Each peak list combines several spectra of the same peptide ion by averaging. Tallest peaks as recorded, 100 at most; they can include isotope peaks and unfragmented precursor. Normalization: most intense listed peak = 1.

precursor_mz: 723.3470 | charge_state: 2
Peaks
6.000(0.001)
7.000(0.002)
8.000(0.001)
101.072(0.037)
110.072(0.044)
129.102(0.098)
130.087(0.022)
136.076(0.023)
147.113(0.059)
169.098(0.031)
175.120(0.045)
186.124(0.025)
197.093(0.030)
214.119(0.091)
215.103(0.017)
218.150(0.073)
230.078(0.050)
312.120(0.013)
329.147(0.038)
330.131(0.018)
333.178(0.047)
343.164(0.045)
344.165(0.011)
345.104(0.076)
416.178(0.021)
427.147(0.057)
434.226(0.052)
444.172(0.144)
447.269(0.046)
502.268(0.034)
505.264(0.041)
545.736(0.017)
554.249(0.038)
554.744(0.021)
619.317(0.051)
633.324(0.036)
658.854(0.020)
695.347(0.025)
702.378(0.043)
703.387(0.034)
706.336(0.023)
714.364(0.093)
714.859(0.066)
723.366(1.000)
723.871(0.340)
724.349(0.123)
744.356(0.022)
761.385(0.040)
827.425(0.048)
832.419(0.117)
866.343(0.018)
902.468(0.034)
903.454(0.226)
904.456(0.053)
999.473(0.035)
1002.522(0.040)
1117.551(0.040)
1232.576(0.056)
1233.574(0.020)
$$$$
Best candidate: VNDDVAAQQATN[Deamidated]AK
Assignment confidence: 99%
Modifications: deamidation on N12
Elemental formula: C58H96N18O25
Calculated mass: 1444.6794 Da
Explained intensity: 42%
Order taken from the database: V1-N2
Labelled peaks: Q immonium at 101.072, y1-18 at 129.102, y1-17 at 130.087, y1 at 147.113, a2 at 186.124, b2-17 at 197.093, b2 at 214.119, DV internal at 215.103, y2 at 218.150, ND internal at 230.078, b3-17 at 312.120, b3 at 329.147, DDV internal at 330.131, y3 at 333.178, NDD internal at 345.104, a4 at 416.178, b4-17 at 427.147, y4 at 434.226, b4 at 444.172, y5 at 505.264, y6 at 633.324, y7-17 at 744.356, y7 at 761.385, y8 at 832.419, y9 at 903.454, y9 isotope at 904.456, y10 at 1002.522, y11 at 1117.551, y12 at 1232.576, y12 isotope at 1233.574

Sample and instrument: Sample from Escherichia coli. Tandem mass spectra were obtained by HCD.